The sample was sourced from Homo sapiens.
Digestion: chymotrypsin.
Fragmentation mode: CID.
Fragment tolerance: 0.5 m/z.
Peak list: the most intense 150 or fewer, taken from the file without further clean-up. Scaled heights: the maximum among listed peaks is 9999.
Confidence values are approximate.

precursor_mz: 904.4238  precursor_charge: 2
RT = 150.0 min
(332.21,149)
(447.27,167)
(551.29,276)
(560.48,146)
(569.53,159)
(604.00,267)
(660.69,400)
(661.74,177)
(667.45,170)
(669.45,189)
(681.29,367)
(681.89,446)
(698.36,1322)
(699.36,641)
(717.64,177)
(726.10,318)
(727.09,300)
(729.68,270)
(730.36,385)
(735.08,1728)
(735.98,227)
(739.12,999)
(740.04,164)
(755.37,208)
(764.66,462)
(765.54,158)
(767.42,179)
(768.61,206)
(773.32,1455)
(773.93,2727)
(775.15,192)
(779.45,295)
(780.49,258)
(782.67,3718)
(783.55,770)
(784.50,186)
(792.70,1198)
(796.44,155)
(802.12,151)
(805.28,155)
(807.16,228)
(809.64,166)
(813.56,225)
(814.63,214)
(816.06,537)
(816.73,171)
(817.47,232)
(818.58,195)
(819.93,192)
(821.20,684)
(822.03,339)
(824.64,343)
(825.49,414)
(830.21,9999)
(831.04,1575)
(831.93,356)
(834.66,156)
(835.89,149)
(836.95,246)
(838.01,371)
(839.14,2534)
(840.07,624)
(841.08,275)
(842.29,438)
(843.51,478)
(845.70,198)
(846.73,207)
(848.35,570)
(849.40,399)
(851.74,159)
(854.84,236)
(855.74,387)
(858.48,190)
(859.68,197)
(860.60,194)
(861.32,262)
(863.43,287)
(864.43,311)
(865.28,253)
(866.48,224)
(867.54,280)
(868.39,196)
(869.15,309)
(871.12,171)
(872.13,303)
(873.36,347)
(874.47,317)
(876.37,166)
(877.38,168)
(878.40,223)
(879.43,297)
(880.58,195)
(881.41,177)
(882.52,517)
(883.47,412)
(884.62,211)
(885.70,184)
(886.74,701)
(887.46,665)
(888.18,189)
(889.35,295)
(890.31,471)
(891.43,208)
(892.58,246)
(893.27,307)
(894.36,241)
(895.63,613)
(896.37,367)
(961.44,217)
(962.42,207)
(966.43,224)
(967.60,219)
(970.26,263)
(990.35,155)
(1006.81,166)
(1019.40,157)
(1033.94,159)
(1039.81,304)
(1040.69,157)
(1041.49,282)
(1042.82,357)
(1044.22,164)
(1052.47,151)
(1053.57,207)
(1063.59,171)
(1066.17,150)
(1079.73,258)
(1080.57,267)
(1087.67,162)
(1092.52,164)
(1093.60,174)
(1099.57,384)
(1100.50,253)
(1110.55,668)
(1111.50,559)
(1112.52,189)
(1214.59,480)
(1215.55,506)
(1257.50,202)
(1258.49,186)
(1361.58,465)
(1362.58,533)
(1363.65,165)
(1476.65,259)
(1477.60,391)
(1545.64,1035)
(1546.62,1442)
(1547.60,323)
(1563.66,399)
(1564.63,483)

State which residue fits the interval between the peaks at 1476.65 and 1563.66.
The spacing comes out at 87.01. That corresponds to serine (S), residue mass 87.03.

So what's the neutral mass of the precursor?
(m/z − 1.00728) × 2 = 1806.833 Da.

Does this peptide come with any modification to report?
Yes. Modification(s): cyclisation to pyroglutamate on the N-terminus.

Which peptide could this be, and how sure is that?
1. [Gln->pyro-Glu]-QIDPNFGSKEDFDSLL | secure

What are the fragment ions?
551.29 (b5), 681.29 (b6-NH3), 698.36 (b6), 699.36 (b6 13C), 735.08 (y13(2+)), 739.12 (b13(2+)), 755.37 (b7), 773.32 (b14-H2O(2+)), 782.67 (b14(2+)), 792.70 (y14(2+)), 830.21 (b15-H2O(2+)), 839.14 (b15(2+)), 842.29 (b8), 966.43 (y8), 1053.57 (y9), 1099.57 (b10), 1100.50 (b10 13C), 1110.55 (y10), 1111.50 (y10 13C), 1214.59 (b11), 1361.58 (b12), 1476.65 (b13), 1545.64 (b14-H2O), 1546.62 (b14-NH3), 1547.60 (b14-NH3 13C), 1563.66 (b14), 1564.63 (b14 13C)

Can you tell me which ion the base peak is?
m/z 830.21 is labelled b15-H2O(2+), which refers to the first 15 residues (QIDPNFGSKEDFDSL), charge 2+ after loss of water.

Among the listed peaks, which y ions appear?
y8, y9, y10, y13 and y14.

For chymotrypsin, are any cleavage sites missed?
3 altogether: after F6, F12 and L15.